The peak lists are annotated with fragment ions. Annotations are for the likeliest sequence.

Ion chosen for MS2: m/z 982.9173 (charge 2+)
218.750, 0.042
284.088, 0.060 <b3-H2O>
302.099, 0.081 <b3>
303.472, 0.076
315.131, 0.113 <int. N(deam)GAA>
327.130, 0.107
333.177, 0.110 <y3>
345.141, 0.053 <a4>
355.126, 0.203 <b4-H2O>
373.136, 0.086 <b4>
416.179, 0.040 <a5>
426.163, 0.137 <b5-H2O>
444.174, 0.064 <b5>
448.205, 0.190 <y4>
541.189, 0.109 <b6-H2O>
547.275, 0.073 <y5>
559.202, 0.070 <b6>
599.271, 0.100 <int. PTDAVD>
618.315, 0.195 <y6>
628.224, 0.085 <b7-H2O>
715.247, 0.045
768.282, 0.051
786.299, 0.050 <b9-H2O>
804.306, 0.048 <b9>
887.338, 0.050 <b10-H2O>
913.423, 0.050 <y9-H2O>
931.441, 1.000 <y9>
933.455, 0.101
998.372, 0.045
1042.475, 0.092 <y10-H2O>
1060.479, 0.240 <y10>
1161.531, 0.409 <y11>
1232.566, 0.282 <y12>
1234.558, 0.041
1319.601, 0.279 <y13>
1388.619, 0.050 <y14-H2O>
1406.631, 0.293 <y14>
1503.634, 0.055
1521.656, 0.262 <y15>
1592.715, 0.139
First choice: EN(deam)GAADSSATEPTDAVDGEK (95%)
PTMs: deamidation on N2
Chemical formula: C77H121N21O39
Cleavages seen: 13 of 19
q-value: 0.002
Protein's organism: Drosophila melanogaster

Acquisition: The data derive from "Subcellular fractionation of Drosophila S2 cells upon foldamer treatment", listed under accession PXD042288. Organism of origin: Drosophila melanogaster. The study examines how synthetic foldamers that mimic double-stranded DNA affect the chromatin-bound proteome, with a focus on interference with the origin recognition complex. Drosophila cells were grown with 10 µM foldamer or without foldamer for 48 h, then separated into subcellular fractions for proteomic comparison. Experimental condition: material: cultured cells; medium: Schneider's Drosophila medium; time: 48 h. Proteolysis was carried out with trypsin. Tandem mass spectra were obtained on Q Exactive HF by means of HCD fragmentation.